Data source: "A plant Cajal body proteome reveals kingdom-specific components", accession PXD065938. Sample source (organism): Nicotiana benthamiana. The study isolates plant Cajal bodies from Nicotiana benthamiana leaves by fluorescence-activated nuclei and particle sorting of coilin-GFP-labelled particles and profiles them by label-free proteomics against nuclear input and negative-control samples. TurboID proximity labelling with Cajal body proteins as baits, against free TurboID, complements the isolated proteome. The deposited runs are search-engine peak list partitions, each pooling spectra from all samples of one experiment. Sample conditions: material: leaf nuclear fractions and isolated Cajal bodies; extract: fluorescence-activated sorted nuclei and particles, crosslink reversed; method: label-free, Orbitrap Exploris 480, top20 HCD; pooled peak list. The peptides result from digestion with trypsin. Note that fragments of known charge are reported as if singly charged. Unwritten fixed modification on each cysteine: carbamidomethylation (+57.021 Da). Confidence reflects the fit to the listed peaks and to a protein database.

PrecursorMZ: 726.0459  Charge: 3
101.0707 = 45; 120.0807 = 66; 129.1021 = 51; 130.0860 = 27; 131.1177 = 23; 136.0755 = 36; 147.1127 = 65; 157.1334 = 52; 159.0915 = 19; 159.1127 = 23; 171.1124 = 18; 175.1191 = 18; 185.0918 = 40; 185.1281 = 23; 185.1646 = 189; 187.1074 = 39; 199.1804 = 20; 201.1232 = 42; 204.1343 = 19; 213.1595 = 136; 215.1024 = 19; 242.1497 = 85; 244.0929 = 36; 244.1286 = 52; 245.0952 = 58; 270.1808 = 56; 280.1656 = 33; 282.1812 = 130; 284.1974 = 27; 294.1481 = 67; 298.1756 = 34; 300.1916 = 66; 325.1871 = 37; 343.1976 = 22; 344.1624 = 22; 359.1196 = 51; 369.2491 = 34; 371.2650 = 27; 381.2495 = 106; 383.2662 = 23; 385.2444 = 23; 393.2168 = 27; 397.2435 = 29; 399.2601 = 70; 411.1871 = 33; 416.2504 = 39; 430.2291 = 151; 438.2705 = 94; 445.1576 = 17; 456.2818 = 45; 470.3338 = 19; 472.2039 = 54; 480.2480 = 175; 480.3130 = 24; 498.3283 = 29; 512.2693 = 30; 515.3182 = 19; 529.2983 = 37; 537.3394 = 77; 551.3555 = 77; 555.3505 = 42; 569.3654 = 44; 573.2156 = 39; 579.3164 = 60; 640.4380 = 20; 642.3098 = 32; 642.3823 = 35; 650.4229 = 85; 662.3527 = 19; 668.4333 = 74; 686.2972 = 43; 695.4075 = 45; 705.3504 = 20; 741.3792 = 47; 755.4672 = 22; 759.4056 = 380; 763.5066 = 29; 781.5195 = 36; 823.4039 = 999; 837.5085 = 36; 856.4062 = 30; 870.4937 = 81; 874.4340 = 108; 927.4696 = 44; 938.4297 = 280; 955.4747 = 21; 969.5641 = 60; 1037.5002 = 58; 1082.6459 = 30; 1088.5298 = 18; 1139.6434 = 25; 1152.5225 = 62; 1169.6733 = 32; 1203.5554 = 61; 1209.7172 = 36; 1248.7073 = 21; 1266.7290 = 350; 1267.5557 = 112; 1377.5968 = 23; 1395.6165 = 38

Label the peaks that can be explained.
147.1127 [y1] | 294.1481 [y2] | 393.2168 [y3] | 480.2480 [y4] | 579.3164 [y5] | 823.4039 [y7] | 938.4297 [y8] | 1037.5002 [y9] | 1152.5225 [y10] | 1267.5557 [y11] | 1395.6165 [y12] | 213.1595 [b2] | 300.1916 [b3] | 399.2601 [b4] | 498.3283 [b5] | 555.3505 [b6] | 668.4333 [b7] | 781.5195 [b8] | 129.1021 [y1-H2O] | 130.0860 [y1-NH3] | 416.2504 [y4-CH4SO] | 515.3182 [y5-CH4SO] | 662.3527 [y6-CH4SO] | 759.4056 [y7-CH4SO] | 874.4340 [y8-CH4SO] | 1088.5298 [y10-CH4SO] | 1203.5554 [y11-CH4SO] | 1377.5968 [y12-H2O] | 282.1812 [b3-H2O] | 381.2495 [b4-H2O] | 480.3130 [b5-H2O] | 537.3394 [b6-H2O] | 650.4229 [b7-H2O] | 763.5066 [b8-H2O] | 185.1646 [a2] | 371.2650 [a4] | 470.3338 [a5] | 640.4380 [a7] | 159.1127 [internal SV-CO] | 171.1124 [internal GL] | 187.1074 [internal SV] | 201.1232 [internal LS] | 215.1024 [internal DV] | 242.1497 [internal LQ] | 244.0929 [internal QD] | 245.0952 [internal PM[+15.9949]] | 270.1808 [internal VGL] | 284.1974 [internal GLL] | 343.1976 [internal SVVG] | 344.1624 [internal PM[+15.9949]V] | 359.1196 [internal QDD] | 369.2491 [internal VVGL] | 383.2662 [internal VGLL] | 445.1576 [internal DDVD] | 472.2039 [internal LQDD] | 101.0707 [immonium Q]

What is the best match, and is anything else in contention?
VLSVVGLLQDDVDPM[+15.9949]VSVM[+15.9949]K (confidence 0.99)

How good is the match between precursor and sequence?
Theoretical m/z 726.0462; mass error -0.4 ppm.